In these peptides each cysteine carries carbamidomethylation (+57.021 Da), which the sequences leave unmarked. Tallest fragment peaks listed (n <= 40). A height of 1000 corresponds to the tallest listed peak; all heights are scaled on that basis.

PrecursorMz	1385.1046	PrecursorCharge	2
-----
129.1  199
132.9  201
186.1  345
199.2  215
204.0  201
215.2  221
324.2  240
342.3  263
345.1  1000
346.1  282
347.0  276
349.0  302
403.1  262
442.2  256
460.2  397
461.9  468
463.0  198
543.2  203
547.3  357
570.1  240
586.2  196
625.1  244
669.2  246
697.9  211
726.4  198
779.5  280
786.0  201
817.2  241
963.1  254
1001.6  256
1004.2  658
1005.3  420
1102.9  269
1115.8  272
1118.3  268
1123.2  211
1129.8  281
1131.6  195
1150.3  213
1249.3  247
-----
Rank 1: EVLECWDFNMQAELGDGDISDPTK
Reliability: probable
Modifications: only the fixed ones
Calculated monoisotopic mass: 2768.1946 Da
Matched intensity: 35%
Bonds covered: 6 of 23
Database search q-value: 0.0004
Source protein: Mitotic spindle assembly checkpoint protein MAD2A (mad2, Q9VRQ2)
Position in protein: 95-118
Protein's organism: Drosophila melanogaster
Precursor neutral mass: 2768.195 Da
Interpreted peaks: 345.1 [y3] | 1004.2 [y10] | 1005.3 [y10 13C] | 460.2 [y4] | 547.3 [y5] | 342.3 [b3] | 442.2 [y4-H2O] | 817.2 [b6] | 324.2 [b3-H2O] | 129.1 [y1-H2O]

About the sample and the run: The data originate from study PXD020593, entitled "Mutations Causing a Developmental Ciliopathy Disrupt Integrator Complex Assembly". The study covers Drosophila melanogaster and Homo sapiens. Sample details: strain: S2. Proteins were digested with trypsin. Measured on Orbitrap Fusion. The fragment scans are low resolution (about ±0.5 m/z).